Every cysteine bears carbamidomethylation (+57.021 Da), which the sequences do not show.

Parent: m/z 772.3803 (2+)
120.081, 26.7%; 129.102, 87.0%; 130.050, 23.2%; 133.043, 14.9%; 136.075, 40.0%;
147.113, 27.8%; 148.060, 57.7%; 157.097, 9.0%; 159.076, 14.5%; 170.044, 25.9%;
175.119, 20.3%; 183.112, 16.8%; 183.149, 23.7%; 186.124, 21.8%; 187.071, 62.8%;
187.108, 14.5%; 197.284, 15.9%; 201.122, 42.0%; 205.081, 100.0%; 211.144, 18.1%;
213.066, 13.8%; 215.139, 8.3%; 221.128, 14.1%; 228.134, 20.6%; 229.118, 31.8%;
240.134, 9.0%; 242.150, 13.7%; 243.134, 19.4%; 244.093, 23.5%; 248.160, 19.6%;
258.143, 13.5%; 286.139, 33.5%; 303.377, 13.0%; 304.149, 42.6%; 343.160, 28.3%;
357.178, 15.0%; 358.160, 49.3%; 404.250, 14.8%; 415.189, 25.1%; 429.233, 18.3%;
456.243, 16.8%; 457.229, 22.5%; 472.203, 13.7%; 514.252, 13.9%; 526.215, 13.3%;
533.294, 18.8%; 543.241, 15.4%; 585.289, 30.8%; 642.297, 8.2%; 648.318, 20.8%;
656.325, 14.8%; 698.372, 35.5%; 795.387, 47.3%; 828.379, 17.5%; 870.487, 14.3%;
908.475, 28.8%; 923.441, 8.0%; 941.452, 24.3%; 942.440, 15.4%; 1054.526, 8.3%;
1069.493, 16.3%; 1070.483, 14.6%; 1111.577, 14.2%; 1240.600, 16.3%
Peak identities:
| m/z | ion |
|---|---|
| 148.060 | y1 |
| 205.081 | y2 |
| 304.149 | y3 |
| 243.134 | b2 |
| 358.160 | b3 |
| 457.229 | b4 |
| 585.289 | b5 |
| 698.372 | b6 |
| 941.452 | b8 |
| 1054.526 | b9 |
| 1111.577 | b10 |
| 1240.600 | b11 |
| 130.050 | y1-18 |
| 187.071 | y2-18 |
| 286.139 | y3-18 |
| 415.189 | y4-18 |
| 472.203 | y5-18 |
| 828.379 | y8-18 |
| 942.440 | y9-17 |
| 1070.483 | y10-17 |
| 923.441 | b8-18 |
| 215.139 | a2 |
| 429.233 | a4 |
| 129.102 | int. VG-28 |
| 157.097 | int. VG |
| 201.122 | int. DL-28 |
| 228.134 | int. VQ |
| 229.118 | int. DL |
| 242.150 | int. QI |
| 244.093 | int. QD |
| 343.160 | int. DVQ |
| 357.178 | int. IQD |
| 456.243 | int. DVQI |
Peptide matches:
- LEDVQIQDLGEVGE	99%
Theoretical neutral mass: 1542.7413 Da | Bonds covered: 11 of 13 | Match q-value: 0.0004 | Precursor neutral mass: 1542.746 Da | Specificity: one end was not made by the enzyme | Order taken from the database: L1-E2, Q7-D8

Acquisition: Digested with trypsin. Fragmentation was carried out by HCD.